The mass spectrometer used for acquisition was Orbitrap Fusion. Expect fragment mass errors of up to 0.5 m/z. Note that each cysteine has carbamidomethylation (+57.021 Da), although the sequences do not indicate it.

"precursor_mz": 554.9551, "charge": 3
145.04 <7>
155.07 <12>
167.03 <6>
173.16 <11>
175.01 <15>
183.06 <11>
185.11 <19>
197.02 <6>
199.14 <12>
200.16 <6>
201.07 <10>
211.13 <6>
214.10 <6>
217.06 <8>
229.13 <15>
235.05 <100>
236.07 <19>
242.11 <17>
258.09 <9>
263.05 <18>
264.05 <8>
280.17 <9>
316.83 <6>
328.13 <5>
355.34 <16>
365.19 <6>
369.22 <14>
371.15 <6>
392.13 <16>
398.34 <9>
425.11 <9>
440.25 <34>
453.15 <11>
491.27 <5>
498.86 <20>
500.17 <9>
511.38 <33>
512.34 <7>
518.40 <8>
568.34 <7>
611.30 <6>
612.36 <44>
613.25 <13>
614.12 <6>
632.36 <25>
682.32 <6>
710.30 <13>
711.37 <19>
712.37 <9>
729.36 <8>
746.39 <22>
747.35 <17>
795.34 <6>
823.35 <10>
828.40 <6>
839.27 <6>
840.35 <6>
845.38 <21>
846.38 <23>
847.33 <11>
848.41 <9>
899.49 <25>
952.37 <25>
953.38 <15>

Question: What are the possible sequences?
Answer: LDSHPCLEVTAAALR[+10.0083] (very high)

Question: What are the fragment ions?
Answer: {"167.03": "y1-H2O", "185.11": "y1", "201.07": "a2", "211.13": "b2-H2O", "229.13": "b2", "280.17": "y2-H2O", "369.22": "y3", "440.25": "y4", "453.15": "b4", "511.38": "y5", "512.34": "y5 iso1", "612.36": "y6", "613.25": "y6 iso1", "682.32": "a6", "710.30": "b6", "711.37": "y7", "712.37": "y7 iso1", "823.35": "b7", "840.35": "y8", "952.37": "b8", "953.38": "b8 iso1"}